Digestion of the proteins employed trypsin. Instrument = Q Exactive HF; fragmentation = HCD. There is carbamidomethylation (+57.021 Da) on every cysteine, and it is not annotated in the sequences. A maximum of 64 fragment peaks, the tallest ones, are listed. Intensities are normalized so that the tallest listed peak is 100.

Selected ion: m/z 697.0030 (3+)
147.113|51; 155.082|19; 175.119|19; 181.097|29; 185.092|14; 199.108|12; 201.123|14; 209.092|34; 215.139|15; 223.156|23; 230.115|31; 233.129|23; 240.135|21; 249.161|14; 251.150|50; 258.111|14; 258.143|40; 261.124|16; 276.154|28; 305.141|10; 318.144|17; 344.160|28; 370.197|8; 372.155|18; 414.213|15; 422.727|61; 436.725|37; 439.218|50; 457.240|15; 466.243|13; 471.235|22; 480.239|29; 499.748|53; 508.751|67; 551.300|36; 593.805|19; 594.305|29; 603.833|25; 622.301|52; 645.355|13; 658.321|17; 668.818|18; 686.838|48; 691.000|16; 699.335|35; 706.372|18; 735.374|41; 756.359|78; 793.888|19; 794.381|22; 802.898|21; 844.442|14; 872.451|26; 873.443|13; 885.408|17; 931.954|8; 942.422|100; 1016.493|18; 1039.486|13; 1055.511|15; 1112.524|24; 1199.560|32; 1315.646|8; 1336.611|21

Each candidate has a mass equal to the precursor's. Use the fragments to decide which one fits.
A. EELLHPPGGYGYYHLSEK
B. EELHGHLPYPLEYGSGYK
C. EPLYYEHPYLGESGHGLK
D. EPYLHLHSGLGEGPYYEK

Final answer: D, EPYLHLHSGLGEGPYYEK.

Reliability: 0.99
Peak annotations:
- y1, 147.113
- internal GP, 155.082
- a2, 199.108
- b2-H2O, 209.092
- internal LH-CO, 223.156
- internal PY-CO, 233.129
- internal LH, 251.150
- y2-H2O, 258.143
- internal PY, 261.124
- y2, 276.154
- internal GPY, 318.144
- b3-H2O, 372.155
- internal YLH, 414.213
- b7-H2O++, 436.725
- y3, 439.218
- b8-H2O++, 480.239
- b9-H2O++, 508.751
- b11-H2O++, 593.805
- b5-H2O, 622.301
- b12-H2O++, 658.321
- y12++, 668.818
- b13-H2O++, 686.838
- precursor-H2O+++, 691.000
- y5, 699.335
- b6-H2O, 735.374
- y6, 756.359
- y14++, 793.888
- b7-H2O, 872.451
- y7, 885.408
- y16++, 931.954
- y8, 942.422
- b9-H2O, 1016.493
- y9, 1055.511
- y10, 1112.524
- y11, 1199.560
- b12-H2O, 1315.646
- y12, 1336.611